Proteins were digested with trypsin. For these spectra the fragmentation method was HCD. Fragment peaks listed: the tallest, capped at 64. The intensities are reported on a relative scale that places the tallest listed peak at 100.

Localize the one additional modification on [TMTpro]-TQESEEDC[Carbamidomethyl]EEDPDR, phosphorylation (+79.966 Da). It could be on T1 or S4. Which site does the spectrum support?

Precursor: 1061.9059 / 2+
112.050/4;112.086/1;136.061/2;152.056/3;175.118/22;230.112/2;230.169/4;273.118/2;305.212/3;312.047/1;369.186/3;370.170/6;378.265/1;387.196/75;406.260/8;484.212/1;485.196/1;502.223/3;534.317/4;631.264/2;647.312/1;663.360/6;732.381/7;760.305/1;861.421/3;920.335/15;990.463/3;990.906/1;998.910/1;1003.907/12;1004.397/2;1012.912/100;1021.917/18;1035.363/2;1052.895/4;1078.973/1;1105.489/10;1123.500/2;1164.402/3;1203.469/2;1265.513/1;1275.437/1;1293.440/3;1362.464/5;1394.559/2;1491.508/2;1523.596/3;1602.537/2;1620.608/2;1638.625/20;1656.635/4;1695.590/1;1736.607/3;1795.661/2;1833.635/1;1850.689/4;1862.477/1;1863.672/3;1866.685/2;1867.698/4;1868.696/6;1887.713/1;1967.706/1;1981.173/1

It is on S4, making the peptide [TMTpro]-TQES[Phospho]EEDC[Carbamidomethyl]EEDPDR. A fit to b1 at 406.260, b2 at 534.317 and b3 at 663.360 is obtained with S4 and not with T1.

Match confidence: very strong, 99%
Fragment assignments: y1 (175.12); y3 (387.20); y4 (502.22); y5 (631.26); y6 (760.31); y7 (920.34); y8 (1035.36); y9 (1164.40); y10 (1293.44); b1 (406.26); b2 (534.32); b3 (663.36); b7 (1203.47); b11 (1736.61); y2-NH3 (273.12); y3-H2O (369.19); y3-NH3 (370.17); y4-H2O (484.21); y4-NH3 (485.20); y10-H2O (1275.44); y11-H3PO4 (1362.46); y12-H3PO4 (1491.51); b4-H3PO4 (732.38); b5-H3PO4 (861.42); b6-H3PO4 (990.46); b7-H3PO4 (1105.49); b8-H3PO4 (1265.51); b9-H3PO4 (1394.56); b10-H3PO4 (1523.60); b11-H3PO4 (1638.63); a1 (378.27); precursor-H3PO4++ (1012.91); precursor-H2O++ (1052.90); imm. R-NH3 (112.09); cleaved tag (305.21)